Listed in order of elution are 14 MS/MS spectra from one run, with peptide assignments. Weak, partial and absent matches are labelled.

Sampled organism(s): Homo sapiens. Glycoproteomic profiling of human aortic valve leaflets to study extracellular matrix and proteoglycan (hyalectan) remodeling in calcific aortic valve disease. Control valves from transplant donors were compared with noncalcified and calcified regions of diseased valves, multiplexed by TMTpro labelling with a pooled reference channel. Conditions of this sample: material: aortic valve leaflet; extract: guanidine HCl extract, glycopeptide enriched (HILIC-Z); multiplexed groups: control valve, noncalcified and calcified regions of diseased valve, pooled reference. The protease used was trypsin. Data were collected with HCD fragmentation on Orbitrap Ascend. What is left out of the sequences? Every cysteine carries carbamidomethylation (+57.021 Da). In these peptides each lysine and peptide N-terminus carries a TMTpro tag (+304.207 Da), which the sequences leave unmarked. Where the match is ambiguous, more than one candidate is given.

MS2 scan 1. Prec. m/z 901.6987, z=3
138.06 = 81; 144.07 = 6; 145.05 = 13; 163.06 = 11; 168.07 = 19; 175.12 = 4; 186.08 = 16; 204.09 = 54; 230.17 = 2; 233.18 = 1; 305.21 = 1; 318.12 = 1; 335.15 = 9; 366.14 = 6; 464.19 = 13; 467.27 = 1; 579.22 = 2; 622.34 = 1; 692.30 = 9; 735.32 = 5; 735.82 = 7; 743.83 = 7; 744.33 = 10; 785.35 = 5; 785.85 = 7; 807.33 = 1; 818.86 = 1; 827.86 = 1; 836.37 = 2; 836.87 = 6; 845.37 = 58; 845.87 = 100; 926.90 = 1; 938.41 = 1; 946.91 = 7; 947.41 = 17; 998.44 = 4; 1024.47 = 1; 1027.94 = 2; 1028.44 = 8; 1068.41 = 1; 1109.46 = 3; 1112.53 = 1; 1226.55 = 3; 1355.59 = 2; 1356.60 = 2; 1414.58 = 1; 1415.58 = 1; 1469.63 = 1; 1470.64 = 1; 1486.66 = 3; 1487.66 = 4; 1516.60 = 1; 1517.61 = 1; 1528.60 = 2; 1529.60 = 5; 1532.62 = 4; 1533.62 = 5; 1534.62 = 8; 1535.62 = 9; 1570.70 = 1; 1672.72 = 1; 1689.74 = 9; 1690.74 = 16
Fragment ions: 175.12 (y1+ +R), 335.15 (y2+ +C), 464.19 (y3+ +E), 579.22 (y4+ +D), 692.30 (y5+ +I), 807.33 (y6+ +D), 1068.41 (y8+ +CT), 318.12 (y2-NH3+), 138.06 (HexNAc fragment oxonium), 144.07 (HexNAc fragment oxonium), 168.07 (HexNAc-2H2O oxonium), 186.08 (HexNAc-H2O oxonium), 204.09 (HexNAc oxonium), 366.14 (HexHexNAc oxonium), 743.83 (Y0++), 845.37 (Y1++), 946.91 (Y2++), 1027.94 (Y3++), 1486.66 (Y0+), 1689.74 (Y1+), 305.21 (intact tag), 744.33 (Y0++ isotope), 845.87 (Y1++ isotope), 1487.66 (Y0+ isotope), 1690.74 (Y1+ isotope)
Proposed sequence: N[Glycan:HexNAc2Hex5]CTDIDECR (0.90)
Error: +0.1 ppm; Bonds covered: 7 of 8

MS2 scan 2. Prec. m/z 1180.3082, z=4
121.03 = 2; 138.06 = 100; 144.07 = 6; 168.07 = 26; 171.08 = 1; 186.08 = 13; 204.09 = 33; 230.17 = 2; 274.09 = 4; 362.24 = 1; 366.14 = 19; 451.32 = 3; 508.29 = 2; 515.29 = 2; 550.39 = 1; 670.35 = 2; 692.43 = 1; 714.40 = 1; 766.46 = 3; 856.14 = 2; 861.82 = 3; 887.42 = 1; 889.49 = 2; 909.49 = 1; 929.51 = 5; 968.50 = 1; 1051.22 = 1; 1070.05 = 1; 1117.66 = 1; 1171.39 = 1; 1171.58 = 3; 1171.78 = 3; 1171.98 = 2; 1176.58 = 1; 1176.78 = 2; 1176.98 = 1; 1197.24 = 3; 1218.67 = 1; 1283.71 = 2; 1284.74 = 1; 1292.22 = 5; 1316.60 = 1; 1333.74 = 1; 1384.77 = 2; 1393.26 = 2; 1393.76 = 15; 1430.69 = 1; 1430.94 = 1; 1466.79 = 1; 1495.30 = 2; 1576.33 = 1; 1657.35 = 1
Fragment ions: 451.32 (y1+ +K), 550.39 (y2+ +V), 766.46 (y4+ +SE), 1466.79 (y9+), 362.24 (b1+ +G), 1117.66 (b5+), 714.40 (b7++ +FY), 909.49 (b10++ +YNI), 138.06 (HexNAc fragment oxonium), 144.07 (HexNAc fragment oxonium), 168.07 (HexNAc-2H2O oxonium), 186.08 (HexNAc-H2O oxonium), 204.09 (HexNAc oxonium), 366.14 (HexHexNAc oxonium), 861.82 (Y0+++), 929.51 (Y1+++), 1051.22 (Y3+++), 1292.22 (Y0++), 1393.76 (Y1++), 1495.30 (Y2++), 1576.33 (Y3++), 1657.35 (Y4++)
Proposed sequence: GKEGHFYYN[Glycan:HexNAc5Hex6Fuc1]ISEVK picked at isotope +1 (0.90)
Bonds covered: 6 of 13; Protein: Phospholipid transfer protein (PLTP, P55058)

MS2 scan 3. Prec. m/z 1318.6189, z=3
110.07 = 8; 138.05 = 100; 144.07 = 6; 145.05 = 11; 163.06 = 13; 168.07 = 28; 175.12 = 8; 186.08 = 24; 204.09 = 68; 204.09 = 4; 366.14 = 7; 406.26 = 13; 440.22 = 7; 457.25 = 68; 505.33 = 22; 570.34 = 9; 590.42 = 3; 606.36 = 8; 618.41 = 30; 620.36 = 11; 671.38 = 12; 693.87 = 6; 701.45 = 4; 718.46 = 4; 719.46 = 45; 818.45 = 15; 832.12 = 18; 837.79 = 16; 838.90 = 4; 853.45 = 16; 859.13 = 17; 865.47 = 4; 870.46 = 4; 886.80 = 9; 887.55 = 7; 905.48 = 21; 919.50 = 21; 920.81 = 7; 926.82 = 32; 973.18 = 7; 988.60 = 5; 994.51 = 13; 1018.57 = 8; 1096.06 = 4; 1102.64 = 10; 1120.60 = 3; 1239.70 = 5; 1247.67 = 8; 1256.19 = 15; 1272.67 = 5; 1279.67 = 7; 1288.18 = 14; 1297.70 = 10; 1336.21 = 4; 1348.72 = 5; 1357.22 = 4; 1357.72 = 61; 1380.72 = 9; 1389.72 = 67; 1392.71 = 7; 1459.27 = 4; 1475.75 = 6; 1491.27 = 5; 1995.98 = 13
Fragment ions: 175.12 (y1+ +R), 457.25 (y4+ +PAN), 570.34 (y5+ +I), 671.38 (y6+ +T), 818.45 (y7+ +F), 919.50 (y8+ +T), 1018.57 (y9+ +V), 406.26 (b1+ +T), 505.33 (b2+ +V), 618.41 (b3+ +L), 719.46 (b4+ +T), 887.55 (b6+ +PA), 988.60 (b7+ +T), 1102.64 (b8+ +N), 1239.70 (b9+ +H), 620.36 (b9++), 693.87 (b10++ +M[Oxidation]), 440.22 (y4-NH3+), 1272.67 (y12-CH4SO+), 701.45 (b4-H2O+), 870.46 (b14-H2O++), 994.51 (b16-H2O++), 590.42 (a3+), 138.05 (HexNAc fragment oxonium), 144.07 (HexNAc fragment oxonium), 168.07 (HexNAc-2H2O oxonium), 186.08 (HexNAc-H2O oxonium), 204.09 (HexNAc oxonium), 366.14 (HexHexNAc oxonium), 859.13 (Y0+++), 926.82 (Y1+++), 1288.18 (Y0++), 1389.72 (Y1++), 1491.27 (Y2++), 110.07 (imm H)
Proposed sequence: TVLTPATNHM[Oxidation]GN[Glycan:HexNAc2Hex6]VTFTIPANR (0.90)
Error: +1.1 ppm; Bonds covered: 16 of 20; Protein: Complement C3 (C3, P01024)

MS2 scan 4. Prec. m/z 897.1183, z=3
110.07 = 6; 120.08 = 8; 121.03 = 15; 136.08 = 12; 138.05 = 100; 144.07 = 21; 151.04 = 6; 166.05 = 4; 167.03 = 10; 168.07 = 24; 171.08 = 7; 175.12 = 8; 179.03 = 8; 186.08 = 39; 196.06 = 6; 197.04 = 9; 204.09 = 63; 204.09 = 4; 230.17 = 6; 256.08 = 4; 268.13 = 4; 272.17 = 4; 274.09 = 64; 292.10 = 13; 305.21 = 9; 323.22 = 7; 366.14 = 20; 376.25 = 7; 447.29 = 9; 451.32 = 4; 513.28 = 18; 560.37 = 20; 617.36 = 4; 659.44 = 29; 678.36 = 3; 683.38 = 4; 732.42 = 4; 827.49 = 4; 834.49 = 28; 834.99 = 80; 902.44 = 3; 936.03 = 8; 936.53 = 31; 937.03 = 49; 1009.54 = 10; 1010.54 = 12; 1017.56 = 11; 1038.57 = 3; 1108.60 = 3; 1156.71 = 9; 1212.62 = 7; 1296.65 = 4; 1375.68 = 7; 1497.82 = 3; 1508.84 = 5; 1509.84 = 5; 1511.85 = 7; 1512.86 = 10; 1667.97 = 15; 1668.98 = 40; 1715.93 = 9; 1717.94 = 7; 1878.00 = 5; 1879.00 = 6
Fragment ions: 175.12 (y1+ +R), 272.17 (y2+ +P), 513.28 (y5+ +PGS), 683.38 (y7+ +AV), 1009.54 (y10+ +PTQ), 1108.60 (y11+ +V), 376.25 (b1+ +A), 447.29 (b2+ +A), 560.37 (b3+ +L), 659.44 (b4+ +V), 138.05 (HexNAc fragment oxonium), 144.07 (HexNAc fragment oxonium), 168.07 (HexNAc-2H2O oxonium), 186.08 (HexNAc-H2O oxonium), 204.09 (HexNAc oxonium), 274.09 (NeuAc-H2O oxonium), 292.10 (NeuAc oxonium), 366.14 (HexHexNAc oxonium), 834.49 (Y0++), 936.03 (Y1++), 1667.97 (Y0+), 305.21 (intact tag), 1010.54 (y10+ isotope)
Proposed sequence: AALVPTQAVPGSPR with O-linked sugar of composition HexNAc2Hex2NeuAc1 (+1021.360 Da) (unlocalised) (0.90)

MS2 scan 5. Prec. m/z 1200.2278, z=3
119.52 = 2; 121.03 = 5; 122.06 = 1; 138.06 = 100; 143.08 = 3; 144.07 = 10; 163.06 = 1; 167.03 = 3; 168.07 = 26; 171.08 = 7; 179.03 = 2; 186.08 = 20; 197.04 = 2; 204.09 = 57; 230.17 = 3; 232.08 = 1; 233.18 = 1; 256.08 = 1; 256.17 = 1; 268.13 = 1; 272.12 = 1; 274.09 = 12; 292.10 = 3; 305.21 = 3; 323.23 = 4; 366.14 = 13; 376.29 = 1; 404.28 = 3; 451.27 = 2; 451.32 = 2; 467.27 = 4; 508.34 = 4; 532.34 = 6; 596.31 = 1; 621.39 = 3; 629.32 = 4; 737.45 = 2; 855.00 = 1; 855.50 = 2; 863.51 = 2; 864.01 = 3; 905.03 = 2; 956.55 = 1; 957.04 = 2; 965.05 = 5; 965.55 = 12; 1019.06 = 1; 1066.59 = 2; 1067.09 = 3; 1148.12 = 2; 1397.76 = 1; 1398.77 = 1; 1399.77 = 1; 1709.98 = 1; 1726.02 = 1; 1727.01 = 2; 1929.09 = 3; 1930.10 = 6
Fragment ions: 451.32 (y1+ +K), 508.34 (y2+ +G), 737.45 (y4+ +TQ), 404.28 (b1+ +V), 532.34 (b2+ +Q), 467.27 (y6-NH3++), 376.29 (a1+), 138.06 (HexNAc fragment oxonium), 144.07 (HexNAc fragment oxonium), 168.07 (HexNAc-2H2O oxonium), 186.08 (HexNAc-H2O oxonium), 204.09 (HexNAc oxonium), 274.09 (NeuAc-H2O oxonium), 292.10 (NeuAc oxonium), 366.14 (HexHexNAc oxonium), 863.51 (Y0++), 965.05 (Y1++), 1066.59 (Y2++), 1726.02 (Y0+), 1929.09 (Y1+), 305.21 (intact tag), 864.01 (Y0++ isotope), 965.55 (Y1++ isotope), 1067.09 (Y2++ isotope), 1727.01 (Y0+ isotope)
Proposed sequence: VQPFN[Glycan:HexNAc3Hex6NeuAc1]VTQGK (0.90)
Error: +1.1 ppm; Bonds covered: 5 of 9; Protein: Lysosome-associated membrane glycoprotein 2 (LAMP2, P13473)

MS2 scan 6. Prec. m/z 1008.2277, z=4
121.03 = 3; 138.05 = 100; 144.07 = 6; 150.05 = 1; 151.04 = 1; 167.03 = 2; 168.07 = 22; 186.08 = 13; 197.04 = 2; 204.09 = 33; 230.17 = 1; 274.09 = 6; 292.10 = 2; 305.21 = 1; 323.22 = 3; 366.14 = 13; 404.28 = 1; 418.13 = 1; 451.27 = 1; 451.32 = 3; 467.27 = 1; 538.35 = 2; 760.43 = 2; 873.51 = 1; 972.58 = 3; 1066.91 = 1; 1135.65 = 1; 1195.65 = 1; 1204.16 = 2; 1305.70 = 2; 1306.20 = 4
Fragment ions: 451.32 (y1+ +K), 538.35 (y2+ +S), 404.28 (b1+ +V), 760.43 (b4+ +NQN), 873.51 (b5+ +L), 972.58 (b6+ +V), 1135.65 (b7+ +Y), 138.05 (HexNAc fragment oxonium), 144.07 (HexNAc fragment oxonium), 168.07 (HexNAc-2H2O oxonium), 186.08 (HexNAc-H2O oxonium), 204.09 (HexNAc oxonium), 366.14 (HexHexNAc oxonium), 1204.16 (Y0++), 1305.70 (Y1++), 305.21 (intact tag), 1306.20 (Y1++ isotope)
Proposed sequence: VNQNLVYESGSLNFSK, glycosylated (about 1623 Da of glycan, composition uncertain) (0.90)

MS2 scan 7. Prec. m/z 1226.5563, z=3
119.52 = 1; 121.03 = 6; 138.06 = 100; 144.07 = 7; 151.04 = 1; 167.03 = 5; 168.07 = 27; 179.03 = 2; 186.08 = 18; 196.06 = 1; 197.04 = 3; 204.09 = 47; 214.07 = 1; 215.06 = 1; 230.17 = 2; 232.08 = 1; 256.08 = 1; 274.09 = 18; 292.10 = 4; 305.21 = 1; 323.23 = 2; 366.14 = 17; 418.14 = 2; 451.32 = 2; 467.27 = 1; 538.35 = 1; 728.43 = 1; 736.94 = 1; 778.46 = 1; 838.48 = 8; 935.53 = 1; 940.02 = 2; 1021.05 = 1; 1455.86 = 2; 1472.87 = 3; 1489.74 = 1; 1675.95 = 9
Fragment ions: 451.32 (y1+ +K), 538.35 (y2+ +S), 935.53 (b6+), 138.06 (HexNAc fragment oxonium), 144.07 (HexNAc fragment oxonium), 168.07 (HexNAc-2H2O oxonium), 186.08 (HexNAc-H2O oxonium), 204.09 (HexNAc oxonium), 274.09 (NeuAc-H2O oxonium), 292.10 (NeuAc oxonium), 366.14 (HexHexNAc oxonium), 736.94 (Y0++), 838.48 (Y1++), 940.02 (Y2++), 1021.05 (Y3++), 1472.87 (Y0+), 1675.95 (Y1+), 305.21 (intact tag)
Proposed sequence: GVNFN[Glycan:HexNAc4Hex5NeuAc2]VSK (0.90)
Error: +2.8 ppm; Bonds covered: 2 of 7; Protein: Plasma kallikrein (KLKB1, P03952)

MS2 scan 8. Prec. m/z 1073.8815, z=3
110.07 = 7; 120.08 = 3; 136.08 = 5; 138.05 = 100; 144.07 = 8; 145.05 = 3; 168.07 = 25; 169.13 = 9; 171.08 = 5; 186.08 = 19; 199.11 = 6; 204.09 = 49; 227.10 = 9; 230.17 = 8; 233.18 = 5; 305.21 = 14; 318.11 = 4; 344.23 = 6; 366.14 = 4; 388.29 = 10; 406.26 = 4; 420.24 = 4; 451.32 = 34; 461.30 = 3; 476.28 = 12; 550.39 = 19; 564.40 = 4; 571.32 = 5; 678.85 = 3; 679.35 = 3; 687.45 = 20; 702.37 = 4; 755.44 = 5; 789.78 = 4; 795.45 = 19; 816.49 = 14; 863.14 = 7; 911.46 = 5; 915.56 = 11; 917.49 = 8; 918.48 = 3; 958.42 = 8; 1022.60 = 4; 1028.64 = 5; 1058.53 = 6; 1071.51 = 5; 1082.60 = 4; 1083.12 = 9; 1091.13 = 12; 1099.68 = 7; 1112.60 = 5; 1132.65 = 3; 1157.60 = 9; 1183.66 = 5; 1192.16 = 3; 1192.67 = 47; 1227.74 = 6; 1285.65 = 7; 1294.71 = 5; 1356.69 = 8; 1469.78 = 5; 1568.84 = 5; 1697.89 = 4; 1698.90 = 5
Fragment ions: 451.32 (y1+ +K), 550.39 (y2+ +V), 687.45 (y3+ +H), 344.23 (y3++), 816.49 (y4+ +E), 915.56 (y5+ +V), 1028.64 (y6+ +L), 1099.68 (y7+ +A), 1227.74 (y8+ +Q), 406.26 (b1+ +T), 138.05 (HexNAc fragment oxonium), 144.07 (HexNAc fragment oxonium), 168.07 (HexNAc-2H2O oxonium), 186.08 (HexNAc-H2O oxonium), 204.09 (HexNAc oxonium), 366.14 (HexHexNAc oxonium), 795.45 (Y1+++), 863.14 (Y2+++), 1091.13 (Y0++), 1192.67 (Y1++), 110.07 (imm H), 120.08 (imm F), 305.21 (intact tag)
Proposed sequence: TN[Glycan:HexNAc2Hex3Fuc1]STFVQALVEHVK (0.90)
Error: +0.8 ppm; Bonds covered: 9 of 13; Protein: Prosaposin (PSAP, P07602)

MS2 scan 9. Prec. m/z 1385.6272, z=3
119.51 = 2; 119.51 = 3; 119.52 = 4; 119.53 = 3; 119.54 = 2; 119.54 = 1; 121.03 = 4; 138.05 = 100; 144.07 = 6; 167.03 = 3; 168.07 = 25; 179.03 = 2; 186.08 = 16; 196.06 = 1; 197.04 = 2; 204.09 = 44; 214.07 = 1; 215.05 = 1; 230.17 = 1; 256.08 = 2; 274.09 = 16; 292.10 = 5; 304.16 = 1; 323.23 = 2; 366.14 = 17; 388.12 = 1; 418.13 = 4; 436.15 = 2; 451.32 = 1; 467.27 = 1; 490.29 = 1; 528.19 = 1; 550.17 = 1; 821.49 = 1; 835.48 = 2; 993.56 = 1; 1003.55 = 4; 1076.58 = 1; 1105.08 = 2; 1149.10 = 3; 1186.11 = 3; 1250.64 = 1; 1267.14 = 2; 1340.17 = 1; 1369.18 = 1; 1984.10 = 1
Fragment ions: no assignments
Proposed sequence: unknown

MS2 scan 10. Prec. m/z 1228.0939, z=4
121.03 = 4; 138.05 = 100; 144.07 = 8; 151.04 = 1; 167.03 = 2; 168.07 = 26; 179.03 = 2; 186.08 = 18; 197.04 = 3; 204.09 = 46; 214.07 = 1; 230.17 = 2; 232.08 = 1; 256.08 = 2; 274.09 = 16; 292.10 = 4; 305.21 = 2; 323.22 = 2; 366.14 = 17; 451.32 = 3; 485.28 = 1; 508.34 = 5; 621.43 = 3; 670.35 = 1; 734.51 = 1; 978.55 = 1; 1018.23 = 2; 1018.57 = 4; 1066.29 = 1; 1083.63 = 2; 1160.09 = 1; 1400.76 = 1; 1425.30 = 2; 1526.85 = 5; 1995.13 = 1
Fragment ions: 451.32 (y1+ +K), 508.34 (y2+ +G), 621.43 (y3+ +L), 734.51 (y4+ +I), 1083.63 (y7+ +GYE), 1400.76 (y10+ +TTD), 138.05 (HexNAc fragment oxonium), 144.07 (HexNAc fragment oxonium), 168.07 (HexNAc-2H2O oxonium), 186.08 (HexNAc-H2O oxonium), 204.09 (HexNAc oxonium), 274.09 (NeuAc-H2O oxonium), 292.10 (NeuAc oxonium), 366.14 (HexHexNAc oxonium), 1018.23 (Y1+++), 1425.30 (Y0++), 1526.85 (Y1++), 305.21 (intact tag), 1018.57 (Y1+++ isotope)
Proposed sequence: DIKEAGNITTDGYEILGK with an N-glycan of about 2060 Da, composition not settled (0.90)

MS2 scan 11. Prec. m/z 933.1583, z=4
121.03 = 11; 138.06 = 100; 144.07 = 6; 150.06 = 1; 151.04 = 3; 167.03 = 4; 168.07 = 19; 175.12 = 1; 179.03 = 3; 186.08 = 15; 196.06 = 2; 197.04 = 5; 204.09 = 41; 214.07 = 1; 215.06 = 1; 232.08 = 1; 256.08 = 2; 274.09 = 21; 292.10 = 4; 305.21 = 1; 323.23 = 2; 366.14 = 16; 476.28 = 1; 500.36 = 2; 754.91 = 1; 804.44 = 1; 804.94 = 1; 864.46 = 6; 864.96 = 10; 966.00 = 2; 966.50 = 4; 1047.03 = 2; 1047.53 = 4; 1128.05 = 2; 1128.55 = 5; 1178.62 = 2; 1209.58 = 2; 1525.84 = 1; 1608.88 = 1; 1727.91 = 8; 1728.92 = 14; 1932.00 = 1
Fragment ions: 175.12 (y1+ +R), 500.36 (y4+ +LLV), 138.06 (HexNAc fragment oxonium), 144.07 (HexNAc fragment oxonium), 168.07 (HexNAc-2H2O oxonium), 186.08 (HexNAc-H2O oxonium), 204.09 (HexNAc oxonium), 274.09 (NeuAc-H2O oxonium), 292.10 (NeuAc oxonium), 366.14 (HexHexNAc oxonium), 864.46 (Y1++), 966.00 (Y2++), 1047.03 (Y3++), 1128.05 (Y4++), 1727.91 (Y1+), 305.21 (intact tag), 864.96 (Y1++ isotope), 966.50 (Y2++ isotope), 1047.53 (Y3++ isotope), 1128.55 (Y4++ isotope), 1728.92 (Y1+ isotope)
Proposed sequence: N[Glycan:HexNAc4Hex5NeuAc2]FTENDLLVR (0.90)
Error: +1.3 ppm; Bonds covered: 2 of 9; Protein: Prothrombin (F2, P00734)

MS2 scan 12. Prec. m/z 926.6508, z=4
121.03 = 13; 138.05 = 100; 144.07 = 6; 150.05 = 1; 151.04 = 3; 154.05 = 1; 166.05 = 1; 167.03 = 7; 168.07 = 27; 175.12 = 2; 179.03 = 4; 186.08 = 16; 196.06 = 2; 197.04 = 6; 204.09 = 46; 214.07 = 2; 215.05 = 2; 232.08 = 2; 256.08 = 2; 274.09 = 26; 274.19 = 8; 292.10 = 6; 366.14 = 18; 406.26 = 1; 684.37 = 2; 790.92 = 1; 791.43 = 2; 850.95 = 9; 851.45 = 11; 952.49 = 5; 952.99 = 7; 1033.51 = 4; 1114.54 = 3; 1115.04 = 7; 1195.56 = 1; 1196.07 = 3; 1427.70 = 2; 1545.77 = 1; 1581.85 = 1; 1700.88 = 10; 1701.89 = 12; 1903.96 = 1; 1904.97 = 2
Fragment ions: 175.12 (y1+ +R), 274.19 (y2+ +V), 406.26 (b1+ +T), 684.37 (b3+ +MF), 138.05 (HexNAc fragment oxonium), 144.07 (HexNAc fragment oxonium), 168.07 (HexNAc-2H2O oxonium), 186.08 (HexNAc-H2O oxonium), 204.09 (HexNAc oxonium), 274.09 (NeuAc-H2O oxonium), 292.10 (NeuAc oxonium), 366.14 (HexHexNAc oxonium), 850.95 (Y1++), 952.49 (Y2++), 1033.51 (Y3++), 1114.54 (Y4++), 1195.56 (Y5++), 1700.88 (Y1+), 1903.96 (Y2+), 851.45 (Y1++ isotope), 952.99 (Y2++ isotope), 1115.04 (Y4++ isotope), 1196.07 (Y5++ isotope), 1701.89 (Y1+ isotope), 1904.97 (Y2+ isotope)
Proposed sequence: TMFPN[Glycan:HexNAc4Hex5NeuAc2]LTDVR picked at isotope +1 (0.90)
Bonds covered: 4 of 9; Protein: Complement C2 (C2, P06681)

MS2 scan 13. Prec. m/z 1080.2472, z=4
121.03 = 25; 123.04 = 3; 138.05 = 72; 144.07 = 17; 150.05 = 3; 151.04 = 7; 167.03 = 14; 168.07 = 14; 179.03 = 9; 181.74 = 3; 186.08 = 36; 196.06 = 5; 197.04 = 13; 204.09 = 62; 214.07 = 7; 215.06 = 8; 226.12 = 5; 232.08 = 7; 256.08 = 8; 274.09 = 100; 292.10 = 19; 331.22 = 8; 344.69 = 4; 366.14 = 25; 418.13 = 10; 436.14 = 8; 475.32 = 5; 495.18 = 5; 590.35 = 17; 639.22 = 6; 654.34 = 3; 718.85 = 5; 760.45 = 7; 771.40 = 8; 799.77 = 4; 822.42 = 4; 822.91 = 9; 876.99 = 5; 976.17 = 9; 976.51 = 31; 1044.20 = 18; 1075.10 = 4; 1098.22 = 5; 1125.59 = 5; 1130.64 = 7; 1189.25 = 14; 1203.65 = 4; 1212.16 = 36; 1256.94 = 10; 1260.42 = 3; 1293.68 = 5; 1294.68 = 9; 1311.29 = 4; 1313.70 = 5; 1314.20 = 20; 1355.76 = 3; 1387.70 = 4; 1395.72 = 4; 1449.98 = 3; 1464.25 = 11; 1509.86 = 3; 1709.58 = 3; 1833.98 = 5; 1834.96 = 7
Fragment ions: no assignments
Proposed sequence: none found

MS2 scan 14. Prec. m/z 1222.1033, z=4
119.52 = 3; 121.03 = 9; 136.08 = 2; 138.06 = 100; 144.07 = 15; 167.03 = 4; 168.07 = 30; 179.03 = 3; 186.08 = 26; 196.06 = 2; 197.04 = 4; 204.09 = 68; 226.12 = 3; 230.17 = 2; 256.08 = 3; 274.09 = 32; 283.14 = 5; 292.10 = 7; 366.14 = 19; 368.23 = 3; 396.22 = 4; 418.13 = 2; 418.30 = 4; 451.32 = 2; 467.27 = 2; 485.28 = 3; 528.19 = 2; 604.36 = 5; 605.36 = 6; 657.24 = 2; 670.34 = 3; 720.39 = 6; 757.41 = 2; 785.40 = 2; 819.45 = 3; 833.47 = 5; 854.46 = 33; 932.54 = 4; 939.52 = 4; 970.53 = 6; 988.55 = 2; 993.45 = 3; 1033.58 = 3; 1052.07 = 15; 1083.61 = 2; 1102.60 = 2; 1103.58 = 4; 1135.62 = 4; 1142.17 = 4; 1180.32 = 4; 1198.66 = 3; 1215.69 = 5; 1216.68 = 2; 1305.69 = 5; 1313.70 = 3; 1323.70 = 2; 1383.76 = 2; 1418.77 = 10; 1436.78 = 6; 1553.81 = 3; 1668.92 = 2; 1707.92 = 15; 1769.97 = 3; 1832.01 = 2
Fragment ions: no assignments
Proposed sequence: no peptide assigned